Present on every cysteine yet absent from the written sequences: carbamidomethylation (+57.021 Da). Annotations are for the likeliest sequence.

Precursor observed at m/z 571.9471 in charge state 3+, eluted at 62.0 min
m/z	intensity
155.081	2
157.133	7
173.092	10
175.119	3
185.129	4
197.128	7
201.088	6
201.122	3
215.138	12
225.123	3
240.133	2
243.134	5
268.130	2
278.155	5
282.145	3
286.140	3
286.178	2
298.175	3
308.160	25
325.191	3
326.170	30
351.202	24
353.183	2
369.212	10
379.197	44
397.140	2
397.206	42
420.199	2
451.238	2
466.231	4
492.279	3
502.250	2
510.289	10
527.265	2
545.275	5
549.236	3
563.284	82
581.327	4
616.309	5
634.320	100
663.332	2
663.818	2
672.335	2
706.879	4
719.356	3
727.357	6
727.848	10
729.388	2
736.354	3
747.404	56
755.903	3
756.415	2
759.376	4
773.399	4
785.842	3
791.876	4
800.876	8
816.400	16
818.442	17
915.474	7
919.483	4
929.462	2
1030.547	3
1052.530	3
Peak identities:
- y1, 175.119
- y3, 420.199
- y4, 549.236
- y6, 759.376
- y7, 816.400
- y8, 915.474
- y11(2+), 672.335
- y12(2+), 736.354
- y13(2+), 800.876
- b2, 243.134
- b9, 1052.530
- y11-H2O(2+), 663.332
- y11-NH3(2+), 663.818
- y12-H2O(2+), 727.357
- y12-NH3(2+), 727.848
- y13-H2O(2+), 791.876
- b2-H2O, 225.123
- b3-H2O, 353.183
- a2, 215.138
Suggested sequence: IEQQYHVGPLEMNR
Estimated confidence: strong, 90%
Competing matches: none found
Molecular formula: C74H116N22O23S
Precursor mass error: -6.4 ppm
Explained intensity: 15%
Bond coverage: 10 of 13
Precursor neutral mass: 1712.819 Da
Residues the ladder does not order: Q4-H6, M12-N13

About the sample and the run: This sample is of Cricetulus griseus origin. Sample details: strain: CHO-K1 (monoclonal antibody producing); material: cells; medium: SFM-II; treatment: temperature shift to 31 °C. Cleaved with trypsin. Instrument = Orbitrap Eclipse; fragmentation = HCD.